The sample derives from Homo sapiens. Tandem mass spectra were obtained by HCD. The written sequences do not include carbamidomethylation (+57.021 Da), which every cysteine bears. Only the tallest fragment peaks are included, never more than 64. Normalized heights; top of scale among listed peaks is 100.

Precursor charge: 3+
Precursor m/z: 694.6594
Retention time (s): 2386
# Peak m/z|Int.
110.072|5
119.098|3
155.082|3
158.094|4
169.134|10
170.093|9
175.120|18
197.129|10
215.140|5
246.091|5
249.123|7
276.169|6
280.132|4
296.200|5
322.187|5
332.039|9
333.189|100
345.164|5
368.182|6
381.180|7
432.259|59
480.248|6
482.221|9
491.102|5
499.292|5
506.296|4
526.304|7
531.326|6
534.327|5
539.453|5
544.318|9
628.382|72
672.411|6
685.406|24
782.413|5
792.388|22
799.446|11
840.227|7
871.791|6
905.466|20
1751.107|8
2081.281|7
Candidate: MVHPNVICDGCNGPVVGTR
Probability: 98%
Elemental formula: C85H140N28O27S3; Calculated monoisotopic mass: 2080.9605 Da; Intensity explained: 66%; Protein: Sequestosome-1 (SQSTM1, Q13501); Location: 121-139; Measured neutral mass: 2080.956 Da
Fragment matches: {"H immonium": 110.072, "internal GP": 155.082, "y1-17": 158.094, "internal PV-28": 169.134, "y1": 175.120, "internal PV": 197.129, "y2": 276.169, "internal PVV": 296.200, "y3": 333.189, "b3": 368.182, "y4": 432.259, "y9(2+)": 480.248, "y5": 531.326, "y6": 628.382, "y7": 685.406, "y8-17": 782.413, "y8": 799.446}